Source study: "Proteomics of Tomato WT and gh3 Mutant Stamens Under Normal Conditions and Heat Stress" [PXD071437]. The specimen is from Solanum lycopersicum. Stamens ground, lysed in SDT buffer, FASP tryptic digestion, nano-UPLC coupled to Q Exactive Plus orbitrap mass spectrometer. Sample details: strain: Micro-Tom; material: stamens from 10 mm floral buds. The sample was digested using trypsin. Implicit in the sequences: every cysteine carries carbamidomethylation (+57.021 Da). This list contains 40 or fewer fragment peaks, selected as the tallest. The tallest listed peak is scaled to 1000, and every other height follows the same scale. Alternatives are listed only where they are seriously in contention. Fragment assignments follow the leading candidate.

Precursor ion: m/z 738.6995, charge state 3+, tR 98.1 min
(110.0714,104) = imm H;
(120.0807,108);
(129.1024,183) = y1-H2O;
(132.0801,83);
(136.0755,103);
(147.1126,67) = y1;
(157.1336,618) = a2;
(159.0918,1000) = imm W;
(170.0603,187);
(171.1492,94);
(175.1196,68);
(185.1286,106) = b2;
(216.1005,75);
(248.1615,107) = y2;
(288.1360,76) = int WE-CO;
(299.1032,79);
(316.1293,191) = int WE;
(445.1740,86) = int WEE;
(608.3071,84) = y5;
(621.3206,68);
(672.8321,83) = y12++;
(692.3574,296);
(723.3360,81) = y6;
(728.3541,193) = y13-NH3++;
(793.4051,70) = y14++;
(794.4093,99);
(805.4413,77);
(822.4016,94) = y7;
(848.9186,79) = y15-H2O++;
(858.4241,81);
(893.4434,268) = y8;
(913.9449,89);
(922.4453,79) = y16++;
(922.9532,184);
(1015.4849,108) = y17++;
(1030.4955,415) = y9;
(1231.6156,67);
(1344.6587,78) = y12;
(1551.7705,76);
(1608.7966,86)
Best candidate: AIWEELQNTVHAVDQMTTK
Estimated probability: 0.99
PTMs: none; Formula: C96H152N26O32S; Monoisotopic mass: 2213.0787 Da; Explained intensity: 68%; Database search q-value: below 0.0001; Protein: BolA-like protein (LOC101268264, A0A3Q7FNB5); Organism: Solanum lycopersicum; Residues the ladder does not order: A1-I2, L6-Q7, N8-V10, Q15-T17